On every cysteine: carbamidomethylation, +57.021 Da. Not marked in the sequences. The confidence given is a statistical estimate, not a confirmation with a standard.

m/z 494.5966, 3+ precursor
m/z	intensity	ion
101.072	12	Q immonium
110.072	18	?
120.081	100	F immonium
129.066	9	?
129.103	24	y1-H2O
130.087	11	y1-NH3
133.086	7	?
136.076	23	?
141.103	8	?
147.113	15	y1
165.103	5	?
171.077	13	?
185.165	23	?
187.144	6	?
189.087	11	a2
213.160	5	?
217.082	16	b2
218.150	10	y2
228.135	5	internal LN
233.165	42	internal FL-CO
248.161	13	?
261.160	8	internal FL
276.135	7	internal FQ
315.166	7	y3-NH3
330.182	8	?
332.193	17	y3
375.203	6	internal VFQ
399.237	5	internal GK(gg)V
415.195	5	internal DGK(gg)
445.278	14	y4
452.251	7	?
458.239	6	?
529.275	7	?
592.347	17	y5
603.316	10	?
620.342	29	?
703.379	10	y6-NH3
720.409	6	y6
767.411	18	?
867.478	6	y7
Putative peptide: TDGK(gg)VFQFLNAK
Confidence in the match: secure, 99%
Modifications: a diglycine remnant of ubiquitin on K4
Formula: C67H104N18O20
Calculated mass: 1480.7674 Da
Mass error: +0.4 ppm
Species: Homo sapiens

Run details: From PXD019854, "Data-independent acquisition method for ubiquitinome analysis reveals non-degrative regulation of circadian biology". The sample comes from Homo sapiens. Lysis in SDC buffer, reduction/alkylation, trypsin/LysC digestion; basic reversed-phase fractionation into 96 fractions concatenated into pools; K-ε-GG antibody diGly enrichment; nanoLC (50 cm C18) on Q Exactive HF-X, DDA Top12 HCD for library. Conditions of this sample: strain: U2OS; material: cells; treatment: MG132 (proteasome inhibitor); dose: 10 µM; time: 4 h; medium: DMEM with 10% fetal bovine serum; extract: diGly (K-ε-GG) antibody enrichment; fraction: pool P1. The enzyme used for digestion was trypsin. Fragmentation method: HCD.